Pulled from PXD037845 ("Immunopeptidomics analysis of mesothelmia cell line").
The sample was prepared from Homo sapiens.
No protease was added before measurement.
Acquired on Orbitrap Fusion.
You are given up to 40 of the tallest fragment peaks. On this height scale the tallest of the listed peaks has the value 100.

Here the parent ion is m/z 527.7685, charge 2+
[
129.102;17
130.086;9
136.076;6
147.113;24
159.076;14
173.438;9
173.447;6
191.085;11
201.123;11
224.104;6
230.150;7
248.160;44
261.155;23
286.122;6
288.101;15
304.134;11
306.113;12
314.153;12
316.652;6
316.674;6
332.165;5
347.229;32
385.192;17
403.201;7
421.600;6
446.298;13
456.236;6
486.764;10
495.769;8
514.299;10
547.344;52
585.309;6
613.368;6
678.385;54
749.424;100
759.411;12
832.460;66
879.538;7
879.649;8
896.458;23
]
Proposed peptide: GTM[+15.9949]AMTVVTK - secure
Elemental formula: C43H79N11O15S2
Monoisotopic mass: 1053.5199 Da
Share of listed intensity explained: 77%
Cleavages seen: 8 of 9
Protein match: Phosphofurin acidic cluster sorting protein 1 (PACS1, Q6VY07)
Residues whose order the peaks leave open: G1-T2
Marked peaks:
[
129.102;17 <y1-H2O>
130.086;9 <y1-NH3>
136.076;6 <none>
147.113;24 <y1>
159.076;14 <b2>
173.438;9 <none>
173.447;6 <none>
191.085;11 <none>
201.123;11 <internal TV>
224.104;6 <none>
230.150;7 <y2-H2O>
248.160;44 <y2>
261.155;23 <none>
286.122;6 <internal AMT-H2O>
288.101;15 <b3-H2O>
304.134;11 <internal AMT>
306.113;12 <b3>
314.153;12 <internal MTV-H2O>
316.652;6 <none>
316.674;6 <none>
332.165;5 <internal MTV>
347.229;32 <y3>
385.192;17 <none>
403.201;7 <internal AMTV>
421.600;6 <none>
446.298;13 <y4>
456.236;6 <none>
486.764;10 <none>
495.769;8 <p-CH4SO 2+>
514.299;10 <none>
547.344;52 <y5>
585.309;6 <none>
613.368;6 <none>
678.385;54 <y6>
749.424;100 <y7>
759.411;12 <none>
832.460;66 <y8-CH4SO>
879.538;7 <none>
879.649;8 <none>
896.458;23 <y8>
]